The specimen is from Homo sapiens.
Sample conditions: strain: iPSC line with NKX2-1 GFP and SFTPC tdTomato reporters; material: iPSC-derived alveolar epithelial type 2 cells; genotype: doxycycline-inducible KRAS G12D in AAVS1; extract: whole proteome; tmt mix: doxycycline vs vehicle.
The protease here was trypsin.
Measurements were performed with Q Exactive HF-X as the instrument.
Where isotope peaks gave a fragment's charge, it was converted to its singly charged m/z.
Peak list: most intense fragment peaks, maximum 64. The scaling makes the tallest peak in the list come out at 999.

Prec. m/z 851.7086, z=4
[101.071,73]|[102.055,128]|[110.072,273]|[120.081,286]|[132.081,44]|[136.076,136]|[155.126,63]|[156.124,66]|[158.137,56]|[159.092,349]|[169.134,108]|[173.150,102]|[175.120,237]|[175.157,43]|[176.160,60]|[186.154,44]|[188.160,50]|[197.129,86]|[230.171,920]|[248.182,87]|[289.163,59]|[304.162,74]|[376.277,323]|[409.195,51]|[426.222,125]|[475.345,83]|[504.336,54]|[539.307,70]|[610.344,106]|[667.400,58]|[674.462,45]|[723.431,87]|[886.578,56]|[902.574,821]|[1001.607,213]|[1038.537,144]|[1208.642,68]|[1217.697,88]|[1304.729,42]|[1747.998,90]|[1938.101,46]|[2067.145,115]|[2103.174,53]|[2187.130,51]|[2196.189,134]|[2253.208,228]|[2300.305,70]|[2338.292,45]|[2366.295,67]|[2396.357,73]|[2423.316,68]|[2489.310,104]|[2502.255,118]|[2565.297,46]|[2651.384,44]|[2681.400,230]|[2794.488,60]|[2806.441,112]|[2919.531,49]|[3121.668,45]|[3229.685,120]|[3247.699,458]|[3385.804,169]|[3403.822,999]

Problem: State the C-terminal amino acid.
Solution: Arginine, R.

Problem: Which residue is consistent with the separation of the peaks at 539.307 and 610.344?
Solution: Observed difference: 71.037. Matching residue: alanine (A). Residue mass: 71.037.

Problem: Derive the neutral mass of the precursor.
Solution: Multiplying (m/z − 1.00728) by 4 gives a neutral mass of 3402.805 Da.

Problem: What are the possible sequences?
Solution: (+229.16)-SK(+229.16)LDWESFK(+229.16)EEEGIGEELAIHNR
Conf.: confident

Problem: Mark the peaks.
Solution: y1 175.120; y2 289.163; y3 426.222; y4 539.307; y5 610.344; y6 723.431; y9 1038.537; y11 1208.642; y17 2187.130; y19 2502.255; b2 674.462; b4 902.574; b6 1217.697; b7 1304.729; b10 1938.101; b11 2067.145; b12 2196.189; b13 2253.208; b14 2366.295; b15 2423.316; b17 2681.400; b18 2794.488; b22 3229.685; y3-NH3 409.195; a14 2338.292; prec 3403.822; imm E 102.055; imm H 110.072; imm F 120.081; imm W 159.092; cleaved tag 230.171

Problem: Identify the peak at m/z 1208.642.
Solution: m/z 1208.642 is due to y11, that is, the last 11 residues (GIGEELAIHNR), charge 1+.

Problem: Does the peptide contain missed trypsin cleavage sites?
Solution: Yes; the enzyme missed 2, after K2 and K9.